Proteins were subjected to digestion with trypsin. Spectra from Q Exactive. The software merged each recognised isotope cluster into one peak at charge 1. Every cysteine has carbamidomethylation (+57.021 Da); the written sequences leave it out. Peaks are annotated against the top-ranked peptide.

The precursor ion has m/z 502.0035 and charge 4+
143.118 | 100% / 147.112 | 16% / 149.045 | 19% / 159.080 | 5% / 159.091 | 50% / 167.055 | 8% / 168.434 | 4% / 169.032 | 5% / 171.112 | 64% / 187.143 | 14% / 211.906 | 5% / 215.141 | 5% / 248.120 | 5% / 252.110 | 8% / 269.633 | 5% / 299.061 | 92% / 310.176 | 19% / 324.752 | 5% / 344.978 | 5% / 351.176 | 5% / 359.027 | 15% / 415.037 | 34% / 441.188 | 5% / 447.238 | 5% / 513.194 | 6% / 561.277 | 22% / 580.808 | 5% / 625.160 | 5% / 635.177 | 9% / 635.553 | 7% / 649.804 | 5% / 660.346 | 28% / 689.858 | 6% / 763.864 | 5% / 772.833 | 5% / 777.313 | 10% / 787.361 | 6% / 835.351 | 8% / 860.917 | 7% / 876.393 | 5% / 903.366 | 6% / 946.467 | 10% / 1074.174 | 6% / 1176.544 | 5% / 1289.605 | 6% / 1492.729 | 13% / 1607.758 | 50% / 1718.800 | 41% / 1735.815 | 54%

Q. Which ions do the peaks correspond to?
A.
- y(1), 147.112
- y(2), 310.176
- y(3), 447.238
- y(4), 561.277
- y(5), 660.346
- y(11), 1492.729
- y(12), 1607.758
- y(13), 1735.815
- b(2), 171.112
- y(13)-NH3, 1718.800
- a(2), 143.118
- int. NH, 252.110
- int. VNH, 351.176
- Imm-W, 159.091

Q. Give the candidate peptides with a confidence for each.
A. {"VAVQDDRFDWLVNHYK": "near certain, 99%"}

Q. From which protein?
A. Obg-like ATPase 1 (ola-1, P91917), residues 63 to 78.